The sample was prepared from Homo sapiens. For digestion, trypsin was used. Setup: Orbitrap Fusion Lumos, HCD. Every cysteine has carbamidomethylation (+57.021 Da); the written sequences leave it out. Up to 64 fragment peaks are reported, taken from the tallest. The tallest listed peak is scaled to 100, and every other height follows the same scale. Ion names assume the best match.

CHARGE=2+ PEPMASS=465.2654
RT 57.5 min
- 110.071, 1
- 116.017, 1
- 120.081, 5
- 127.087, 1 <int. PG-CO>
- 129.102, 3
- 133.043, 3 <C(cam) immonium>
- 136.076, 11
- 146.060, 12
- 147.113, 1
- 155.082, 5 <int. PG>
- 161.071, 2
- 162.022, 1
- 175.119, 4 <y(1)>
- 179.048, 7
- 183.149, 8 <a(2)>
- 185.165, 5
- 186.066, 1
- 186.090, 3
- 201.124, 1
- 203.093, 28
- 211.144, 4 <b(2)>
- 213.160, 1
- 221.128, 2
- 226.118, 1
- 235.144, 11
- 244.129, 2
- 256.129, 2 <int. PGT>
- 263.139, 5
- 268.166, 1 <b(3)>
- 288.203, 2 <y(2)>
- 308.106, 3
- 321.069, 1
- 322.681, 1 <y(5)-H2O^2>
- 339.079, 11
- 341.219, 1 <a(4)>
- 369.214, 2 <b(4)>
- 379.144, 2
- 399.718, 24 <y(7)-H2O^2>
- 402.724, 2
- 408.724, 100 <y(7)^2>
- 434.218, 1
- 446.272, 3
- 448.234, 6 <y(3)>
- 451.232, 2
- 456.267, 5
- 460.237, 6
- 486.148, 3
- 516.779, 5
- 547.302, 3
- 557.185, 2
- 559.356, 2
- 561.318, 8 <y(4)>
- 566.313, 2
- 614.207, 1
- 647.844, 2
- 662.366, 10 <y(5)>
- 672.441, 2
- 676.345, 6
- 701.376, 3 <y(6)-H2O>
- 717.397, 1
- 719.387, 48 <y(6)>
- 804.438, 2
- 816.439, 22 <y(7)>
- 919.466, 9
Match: LPGTLCLR (99%)
Chemical formula: C40H72N12O11S
Calculated mass: 928.5164 Da
Mass error: -0.2 ppm
Matched intensity: 59%
Bond coverage: 7 of 7
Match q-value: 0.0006
From protein: Inhibin beta E chain (INHBE, P58166)
Organism: Homo sapiens
Residues whose order the peaks leave open: none